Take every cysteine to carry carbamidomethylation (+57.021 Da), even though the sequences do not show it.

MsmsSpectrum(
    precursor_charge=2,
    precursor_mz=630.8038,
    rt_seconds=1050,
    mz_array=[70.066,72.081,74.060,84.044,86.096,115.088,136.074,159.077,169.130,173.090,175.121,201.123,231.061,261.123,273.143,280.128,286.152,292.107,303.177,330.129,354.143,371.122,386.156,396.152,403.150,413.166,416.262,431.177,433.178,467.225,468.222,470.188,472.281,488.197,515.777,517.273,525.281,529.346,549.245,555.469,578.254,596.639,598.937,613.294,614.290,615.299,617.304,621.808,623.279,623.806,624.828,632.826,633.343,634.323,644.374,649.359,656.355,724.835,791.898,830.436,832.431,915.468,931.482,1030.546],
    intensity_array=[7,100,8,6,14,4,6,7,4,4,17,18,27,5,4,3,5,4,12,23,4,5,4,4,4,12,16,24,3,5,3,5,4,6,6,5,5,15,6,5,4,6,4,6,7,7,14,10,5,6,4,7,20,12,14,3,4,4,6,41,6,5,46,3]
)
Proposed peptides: {"DDVTGEDLIQR": "secure, 99%"}
PTMs: none; Molecular formula: C51H85N15O22; Protein match: Adenylate kinase (adk, A0ABR6V521); Position in protein: 146-156; Precursor neutral mass: 1259.593 Da
Explained peaks:
- y1, 175.121
- y2, 303.177
- y3, 416.262
- y4, 529.346
- y5, 644.374
- y7, 830.436
- y8, 931.482
- y9, 1030.546
- y9++, 515.777
- b2, 231.061
- b3, 330.129
- b4, 431.177
- b5, 488.197
- y2-NH3, 286.152
- b4-H2O, 413.166
- b5-H2O, 470.188
- precursor-H2O++, 621.808
- internal TG, 159.077
- internal VT, 201.123
- imm(V), 72.081
- imm(T), 74.060
- imm(E-H2O), 84.044
- imm(L/I), 86.096

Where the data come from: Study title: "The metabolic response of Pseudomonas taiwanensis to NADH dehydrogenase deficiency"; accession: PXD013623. Sample species: Pseudomonas taiwanensis. Conditions of this sample: strain: VLB120; material: cells. The proteins had been digested by trypsin. Which instrument? 6550 iFunnel Q-TOF LC/MS.